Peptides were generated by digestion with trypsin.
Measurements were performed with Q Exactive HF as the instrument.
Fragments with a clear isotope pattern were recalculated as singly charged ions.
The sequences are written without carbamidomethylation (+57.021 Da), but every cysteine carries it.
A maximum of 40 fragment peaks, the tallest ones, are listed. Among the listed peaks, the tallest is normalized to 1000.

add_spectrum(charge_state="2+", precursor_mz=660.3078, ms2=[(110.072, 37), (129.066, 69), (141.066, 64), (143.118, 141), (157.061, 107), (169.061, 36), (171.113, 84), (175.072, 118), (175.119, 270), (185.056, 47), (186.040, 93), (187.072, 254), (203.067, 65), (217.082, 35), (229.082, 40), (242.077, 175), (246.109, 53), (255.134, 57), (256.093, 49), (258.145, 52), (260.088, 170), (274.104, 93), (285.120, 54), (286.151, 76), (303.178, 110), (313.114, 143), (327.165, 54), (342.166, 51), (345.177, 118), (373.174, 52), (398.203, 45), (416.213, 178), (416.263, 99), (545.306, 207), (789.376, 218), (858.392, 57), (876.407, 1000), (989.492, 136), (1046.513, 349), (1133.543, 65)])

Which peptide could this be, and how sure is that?
AN(deam)SGLSEDEIQR
Match confidence: 95%

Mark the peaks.
y7 at 876.41 | y9 at 1046.51 | y1 at 175.12 | b2 at 187.07 | y6 at 789.38 | y4 at 545.31 | internal N(deam)SG-H2O at 242.08 | internal N(deam)SG at 260.09 | b4-H2O at 313.11 | internal GL-CO at 143.12 | y8 at 989.49 | internal SGLS at 345.18 | internal N(deam)S-CO at 175.07 | y2 at 303.18 | y3 at 416.26 | b3 at 274.10 | internal GL at 171.11 | y2-NH3 at 286.15 | internal N(deam)S at 203.07 | y10 at 1133.54 | y7-H2O at 858.39 | a3 at 246.11 | internal SGL at 258.15 | internal N(deam)SGL at 373.17 | b3-H2O at 256.09 | internal N(deam)S-H2O at 185.06 | b2-H2O at 169.06 | internal SE at 217.08

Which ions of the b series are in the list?
b2 and b3.

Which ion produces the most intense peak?
That's y7 at m/z 876.407, in other words the last 7 residues (SEDEIQR), charge 1+.

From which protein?
Chaperone protein DnaK (dnaK, Q0K757), residues 504 to 515.

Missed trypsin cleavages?
No missed cleavages.